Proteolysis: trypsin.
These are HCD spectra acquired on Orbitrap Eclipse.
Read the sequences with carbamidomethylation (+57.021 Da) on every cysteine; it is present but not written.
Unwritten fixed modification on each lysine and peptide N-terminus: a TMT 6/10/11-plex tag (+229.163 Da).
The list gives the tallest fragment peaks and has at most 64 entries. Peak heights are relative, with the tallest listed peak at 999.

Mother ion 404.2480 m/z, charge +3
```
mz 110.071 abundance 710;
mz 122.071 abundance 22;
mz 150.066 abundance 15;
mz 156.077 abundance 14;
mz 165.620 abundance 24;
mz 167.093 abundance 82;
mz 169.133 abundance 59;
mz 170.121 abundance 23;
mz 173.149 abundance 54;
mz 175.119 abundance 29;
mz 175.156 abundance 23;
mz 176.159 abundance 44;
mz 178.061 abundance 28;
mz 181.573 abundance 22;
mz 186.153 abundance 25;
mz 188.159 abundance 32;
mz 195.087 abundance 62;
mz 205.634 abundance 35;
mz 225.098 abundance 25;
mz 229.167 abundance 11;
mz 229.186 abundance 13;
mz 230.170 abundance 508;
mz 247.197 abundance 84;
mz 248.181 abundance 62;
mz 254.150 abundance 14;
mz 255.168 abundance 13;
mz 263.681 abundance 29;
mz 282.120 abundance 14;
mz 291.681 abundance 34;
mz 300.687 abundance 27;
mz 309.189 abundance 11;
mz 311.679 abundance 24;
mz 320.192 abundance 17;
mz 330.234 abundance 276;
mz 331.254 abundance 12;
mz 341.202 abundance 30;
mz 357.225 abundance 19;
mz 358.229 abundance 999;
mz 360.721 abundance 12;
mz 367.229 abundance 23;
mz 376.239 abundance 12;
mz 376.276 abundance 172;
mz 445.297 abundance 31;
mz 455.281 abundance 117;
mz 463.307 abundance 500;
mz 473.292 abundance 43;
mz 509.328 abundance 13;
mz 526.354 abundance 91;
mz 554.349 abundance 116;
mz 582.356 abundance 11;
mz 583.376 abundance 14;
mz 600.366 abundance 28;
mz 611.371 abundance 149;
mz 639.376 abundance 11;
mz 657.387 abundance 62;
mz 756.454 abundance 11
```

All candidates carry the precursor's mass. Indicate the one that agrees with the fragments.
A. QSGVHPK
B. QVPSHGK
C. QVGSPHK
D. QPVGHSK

(D)
Compare the matched b and y ions: 2 for A, 4 for B, 2 for C and 10 for D.

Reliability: 0.99
Peak annotations: y1 (376.276); y2 (463.307); y3 (600.366); y3(2+) (300.687); y4 (657.387); y5 (756.454); b1 (358.229); b2 (455.281); b3 (554.349); b4 (611.371); y2-H2O (445.297); y3-H2O (582.356); y3-H2O(2+) (291.681); y4-H2O (639.376); y4-H2O(2+) (320.192); a1 (330.234); a3 (526.354); a4 (583.376); internal GH-CO (167.093); internal GH (195.087); internal HS (225.098); internal PVG (254.150); internal GHS (282.120); H immonium (110.071); intact tag (230.170)